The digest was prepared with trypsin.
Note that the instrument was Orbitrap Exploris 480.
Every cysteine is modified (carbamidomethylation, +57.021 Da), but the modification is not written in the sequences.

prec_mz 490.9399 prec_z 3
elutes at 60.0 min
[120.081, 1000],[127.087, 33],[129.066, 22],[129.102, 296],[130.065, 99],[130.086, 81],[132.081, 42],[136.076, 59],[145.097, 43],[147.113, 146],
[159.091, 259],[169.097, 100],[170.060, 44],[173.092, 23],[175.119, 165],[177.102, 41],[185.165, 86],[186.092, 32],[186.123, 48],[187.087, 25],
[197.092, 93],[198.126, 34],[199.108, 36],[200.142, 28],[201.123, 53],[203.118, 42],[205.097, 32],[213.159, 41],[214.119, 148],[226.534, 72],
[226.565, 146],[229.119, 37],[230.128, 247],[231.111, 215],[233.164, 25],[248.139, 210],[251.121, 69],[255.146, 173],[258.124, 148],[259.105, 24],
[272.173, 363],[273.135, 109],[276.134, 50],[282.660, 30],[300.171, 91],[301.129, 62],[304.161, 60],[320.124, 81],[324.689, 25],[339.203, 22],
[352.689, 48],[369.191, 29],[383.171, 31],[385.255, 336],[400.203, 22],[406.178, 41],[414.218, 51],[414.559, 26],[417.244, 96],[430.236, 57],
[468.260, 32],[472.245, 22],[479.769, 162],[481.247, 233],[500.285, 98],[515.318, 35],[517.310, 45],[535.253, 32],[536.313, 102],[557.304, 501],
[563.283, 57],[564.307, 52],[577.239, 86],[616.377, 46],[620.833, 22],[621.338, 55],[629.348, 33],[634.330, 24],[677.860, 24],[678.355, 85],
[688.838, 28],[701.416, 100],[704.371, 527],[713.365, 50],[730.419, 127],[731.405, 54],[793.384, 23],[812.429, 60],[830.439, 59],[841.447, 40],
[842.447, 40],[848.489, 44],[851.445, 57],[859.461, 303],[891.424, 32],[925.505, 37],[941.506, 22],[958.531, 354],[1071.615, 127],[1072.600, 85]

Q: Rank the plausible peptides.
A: VNWLVENVRVDK (0.99)

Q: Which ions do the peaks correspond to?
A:
m/z 129.102: y1-H2O
m/z 130.086: y1-NH3
m/z 147.113: y1
m/z 159.091: immonium W
m/z 186.123: a2
m/z 197.092: b2-NH3
m/z 214.119: b2
m/z 383.171: b3-NH3
m/z 430.236: y7 2+
m/z 479.769: y8 2+
m/z 500.285: y4-NH3
m/z 517.310: y4
m/z 536.313: y9 2+
m/z 616.377: y5
m/z 620.833: y10-NH3 2+
m/z 629.348: y10 2+
m/z 677.860: y11-NH3 2+
m/z 730.419: y6
m/z 841.447: y7-H2O
m/z 842.447: y7-H2O isotope
m/z 859.461: y7
m/z 941.506: y8-NH3
m/z 958.531: y8
m/z 1071.615: y9
Likely co-fragmented peptide: QFFGDIPR, charge 2, m/z 490.25; its peaks: y1 175.119, y2 272.173, b2 276.134, y3 385.255, y5 557.304, y6 704.371, y7 851.445